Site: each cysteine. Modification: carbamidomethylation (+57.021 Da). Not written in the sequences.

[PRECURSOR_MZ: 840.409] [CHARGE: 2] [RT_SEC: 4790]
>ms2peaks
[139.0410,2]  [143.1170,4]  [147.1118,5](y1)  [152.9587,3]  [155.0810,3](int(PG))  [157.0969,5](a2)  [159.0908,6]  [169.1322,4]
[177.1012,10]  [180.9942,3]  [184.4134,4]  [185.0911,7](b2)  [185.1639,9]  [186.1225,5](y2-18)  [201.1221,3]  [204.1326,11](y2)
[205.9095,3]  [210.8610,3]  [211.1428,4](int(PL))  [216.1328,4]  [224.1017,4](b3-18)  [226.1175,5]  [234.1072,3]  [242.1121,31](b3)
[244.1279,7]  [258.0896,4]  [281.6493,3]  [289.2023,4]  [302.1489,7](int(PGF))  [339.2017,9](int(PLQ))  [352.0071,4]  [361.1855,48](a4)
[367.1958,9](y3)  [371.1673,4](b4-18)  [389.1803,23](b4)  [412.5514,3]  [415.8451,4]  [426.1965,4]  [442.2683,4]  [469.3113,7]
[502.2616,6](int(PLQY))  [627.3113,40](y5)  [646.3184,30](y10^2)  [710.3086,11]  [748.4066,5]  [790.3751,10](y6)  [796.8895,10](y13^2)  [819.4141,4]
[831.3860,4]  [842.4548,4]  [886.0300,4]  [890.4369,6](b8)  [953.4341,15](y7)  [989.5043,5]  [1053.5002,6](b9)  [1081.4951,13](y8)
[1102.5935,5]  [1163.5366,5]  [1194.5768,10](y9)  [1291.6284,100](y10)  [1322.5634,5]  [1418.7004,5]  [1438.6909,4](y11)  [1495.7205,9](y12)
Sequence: SPGFPLQYYPYYGK (99%)
Mods: none; Molecular formula: C84H110N16O21; Intensity explained: 72%; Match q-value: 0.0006

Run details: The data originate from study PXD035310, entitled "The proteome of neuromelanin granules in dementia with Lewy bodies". Source species: Homo sapiens. Cleaved with trypsin. Fragmentation by HCD; spectra measured on Orbitrap Fusion Lumos.